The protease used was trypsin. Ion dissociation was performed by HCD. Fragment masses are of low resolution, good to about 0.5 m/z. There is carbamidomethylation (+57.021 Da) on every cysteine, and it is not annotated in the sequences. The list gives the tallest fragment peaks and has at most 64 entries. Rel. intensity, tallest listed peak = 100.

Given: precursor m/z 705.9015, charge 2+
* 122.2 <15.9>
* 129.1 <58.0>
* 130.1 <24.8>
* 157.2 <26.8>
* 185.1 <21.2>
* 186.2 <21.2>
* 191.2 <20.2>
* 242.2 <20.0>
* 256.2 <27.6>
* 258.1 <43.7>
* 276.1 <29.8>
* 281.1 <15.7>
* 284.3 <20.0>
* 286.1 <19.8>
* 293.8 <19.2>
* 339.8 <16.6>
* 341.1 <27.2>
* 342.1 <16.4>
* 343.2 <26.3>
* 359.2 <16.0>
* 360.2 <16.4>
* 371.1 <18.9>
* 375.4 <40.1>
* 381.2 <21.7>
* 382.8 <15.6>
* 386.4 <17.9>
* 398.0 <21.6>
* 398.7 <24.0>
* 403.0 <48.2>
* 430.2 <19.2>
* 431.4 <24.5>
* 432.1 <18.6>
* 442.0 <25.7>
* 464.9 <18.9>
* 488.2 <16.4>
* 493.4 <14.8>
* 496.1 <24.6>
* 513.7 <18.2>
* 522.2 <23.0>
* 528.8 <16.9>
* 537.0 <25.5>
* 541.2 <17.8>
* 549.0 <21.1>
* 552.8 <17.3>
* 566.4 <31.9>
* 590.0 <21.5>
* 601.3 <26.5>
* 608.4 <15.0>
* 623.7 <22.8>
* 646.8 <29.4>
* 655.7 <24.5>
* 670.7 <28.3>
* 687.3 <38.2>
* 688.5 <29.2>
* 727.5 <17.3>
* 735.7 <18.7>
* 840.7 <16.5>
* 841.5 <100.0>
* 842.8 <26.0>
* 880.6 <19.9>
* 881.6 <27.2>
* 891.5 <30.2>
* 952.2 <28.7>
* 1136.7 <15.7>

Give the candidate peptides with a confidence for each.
{"ALAEGKPQQIVEK": 0.99}

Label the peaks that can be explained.
y(1)-H2O 129.1, a(2) 157.2, b(2) 185.1, b(3) 256.2, y(2)-H2O 258.1, y(2) 276.1, y(3) 375.4, y(4) 488.2, y(7) 841.5

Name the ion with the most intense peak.
Identity of m/z 841.5: y(7) - the last 7 residues (PQQIVEK), charge 1+.

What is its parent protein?
Elongation factor Ts (tsf, Q9RU80), residues 205 to 217.

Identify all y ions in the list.
y2, y3, y4 and y7.